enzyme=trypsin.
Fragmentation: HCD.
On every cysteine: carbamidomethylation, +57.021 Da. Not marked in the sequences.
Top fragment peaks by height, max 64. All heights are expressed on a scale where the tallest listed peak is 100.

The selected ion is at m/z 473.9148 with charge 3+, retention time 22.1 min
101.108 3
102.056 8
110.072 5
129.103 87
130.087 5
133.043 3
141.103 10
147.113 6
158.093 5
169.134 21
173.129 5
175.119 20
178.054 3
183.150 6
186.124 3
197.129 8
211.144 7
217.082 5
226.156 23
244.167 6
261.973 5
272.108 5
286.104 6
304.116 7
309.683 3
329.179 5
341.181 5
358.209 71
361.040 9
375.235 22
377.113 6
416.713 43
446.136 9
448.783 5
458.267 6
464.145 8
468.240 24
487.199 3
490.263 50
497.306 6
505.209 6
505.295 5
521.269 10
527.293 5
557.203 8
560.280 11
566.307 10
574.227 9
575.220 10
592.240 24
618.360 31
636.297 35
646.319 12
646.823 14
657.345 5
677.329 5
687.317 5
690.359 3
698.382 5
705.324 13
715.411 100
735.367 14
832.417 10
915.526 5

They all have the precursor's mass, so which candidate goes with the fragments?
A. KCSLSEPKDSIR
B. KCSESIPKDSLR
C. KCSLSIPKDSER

Answer: B
b and y ions matched to peaks: 10 for A, 14 for B and 3 for C.

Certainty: 99%
Peak annotations: a1 = 101.108, imm(E) = 102.056, imm(C(cam)) = 133.043, y1-NH3 = 158.093, y1 = 175.119, internal IP-CO = 183.150, internal IP = 211.144, internal SE = 217.082, internal PK = 226.156, b2-NH3 = 272.108, internal SES-H2O = 286.104, internal SES = 304.116, y5^2+ = 309.683, internal PKD = 341.181, y6^2+ = 358.209, y3 = 375.235, internal CSE = 377.113, y8^2+ = 458.267, internal CSES = 464.145, prec-NH3^3+ = 468.240, b4-H2O = 487.199, y4 = 490.263, b4 = 505.209, y10^2+ = 566.307, b5-H2O = 574.227, b5-NH3 = 575.220, b5 = 592.240, y5 = 618.360, y11^2+ = 646.319, y11^2+ isotope = 646.823, a6 = 677.329, b6-H2O = 687.317, y6-NH3 = 698.382, b6 = 705.324, y6 = 715.411, y8 = 915.526